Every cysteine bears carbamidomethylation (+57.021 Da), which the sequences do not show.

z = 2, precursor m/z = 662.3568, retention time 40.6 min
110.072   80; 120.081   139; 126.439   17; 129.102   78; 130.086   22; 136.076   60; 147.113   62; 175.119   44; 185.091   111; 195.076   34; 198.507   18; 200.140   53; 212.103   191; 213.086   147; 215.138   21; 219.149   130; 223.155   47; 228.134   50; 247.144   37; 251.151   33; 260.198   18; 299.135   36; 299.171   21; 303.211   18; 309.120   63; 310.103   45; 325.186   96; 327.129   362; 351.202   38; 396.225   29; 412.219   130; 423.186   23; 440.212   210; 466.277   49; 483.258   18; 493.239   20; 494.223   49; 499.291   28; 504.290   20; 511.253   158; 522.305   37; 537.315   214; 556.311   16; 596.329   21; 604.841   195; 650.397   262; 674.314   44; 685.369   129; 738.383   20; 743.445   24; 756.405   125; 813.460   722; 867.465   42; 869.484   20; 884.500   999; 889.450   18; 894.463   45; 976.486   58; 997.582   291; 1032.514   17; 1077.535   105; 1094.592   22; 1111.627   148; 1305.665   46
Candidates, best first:
#1 DPNLAYIAYRK: 99%
Elemental formula: C61H94N16O17
Mass error: +0.6 ppm
Bond coverage: 10 of 10
Order not fixed by the main ion series: none
Interpreted peaks: 147.113 = y1 +K; 303.211 = y2 +R; 466.277 = y3 +Y; 537.315 = y4 +A; 650.397 = y5 +I; 813.460 = y6 +Y; 884.500 = y7 +A; 997.582 = y8 +L; 499.291 = y8(2+); 1111.627 = y9 +N; 556.311 = y9(2+); 604.841 = y10(2+) +P; 213.086 = b2 +DP; 327.129 = b3 +N; 440.212 = b4 +L; 511.253 = b5 +A; 674.314 = b6 +Y; 129.102 = y1-H2O; 130.086 = y1-NH3; 867.465 = y7-NH3; 1094.592 = y9-NH3; 596.329 = y10-NH3(2+); 195.076 = b2-H2O; 309.120 = b3-H2O; 310.103 = b3-NH3; 423.186 = b4-NH3; 493.239 = b5-H2O; 494.223 = b5-NH3; 185.091 = a2; 299.135 = a3; 412.219 = a4; 483.258 = a5; 200.140 = internal NL-CO; 212.103 = internal PN; 228.134 = internal NL; 299.171 = internal NLA; 325.186 = internal PNL; 396.225 = internal PNLA; 504.290 = internal IAYR; 136.076 = Imm-Y

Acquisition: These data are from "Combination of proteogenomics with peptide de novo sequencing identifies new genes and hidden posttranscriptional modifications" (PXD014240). organism=Sordaria macrospora. The digestion used trypsin.